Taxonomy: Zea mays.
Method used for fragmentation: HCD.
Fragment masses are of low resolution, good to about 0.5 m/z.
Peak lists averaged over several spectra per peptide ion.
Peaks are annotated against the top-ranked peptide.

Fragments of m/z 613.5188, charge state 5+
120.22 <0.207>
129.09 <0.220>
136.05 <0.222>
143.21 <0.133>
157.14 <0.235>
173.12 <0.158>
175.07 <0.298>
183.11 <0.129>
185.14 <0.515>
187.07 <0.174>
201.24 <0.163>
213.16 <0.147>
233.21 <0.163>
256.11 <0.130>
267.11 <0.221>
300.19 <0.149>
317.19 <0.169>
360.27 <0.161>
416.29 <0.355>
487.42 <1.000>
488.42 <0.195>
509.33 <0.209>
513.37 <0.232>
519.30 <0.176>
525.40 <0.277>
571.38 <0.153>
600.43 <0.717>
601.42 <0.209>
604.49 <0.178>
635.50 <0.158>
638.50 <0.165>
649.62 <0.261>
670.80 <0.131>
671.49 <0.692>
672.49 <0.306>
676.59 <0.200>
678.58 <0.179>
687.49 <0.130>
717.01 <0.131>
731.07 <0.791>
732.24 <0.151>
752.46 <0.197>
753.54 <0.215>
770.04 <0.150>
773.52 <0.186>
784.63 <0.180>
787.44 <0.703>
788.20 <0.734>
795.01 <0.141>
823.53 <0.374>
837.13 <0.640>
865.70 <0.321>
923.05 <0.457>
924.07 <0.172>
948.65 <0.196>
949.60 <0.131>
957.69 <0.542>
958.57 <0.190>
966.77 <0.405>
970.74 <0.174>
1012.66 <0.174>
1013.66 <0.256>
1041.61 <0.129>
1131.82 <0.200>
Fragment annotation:
120.22,imm F
136.05,imm Y
157.14,y1-H2O
175.07,y1
267.11,b2
300.19,y3-NH3
317.19,y3
360.27,b6^2
416.29,y4
487.42,y5
488.42,y5 isotope
519.30,b4
600.43,y6
601.42,y6 isotope
649.62,b11^2
671.49,y7
672.49,y7 isotope
731.07,b12^2
784.63,y8
787.44,b13^2
837.13,b14^2
865.70,b15^2
923.05,b16^2
957.69,b17-H2O^2
966.77,b17^2
Interpretation: HEHDLSPDRPIYLVGDSFGGSLALAVAAR
Est. probability: 99%
Modifications: none; Stretches of unproven order: H1-E2, H3-D4, L5-S6, P7-I11, F18-S21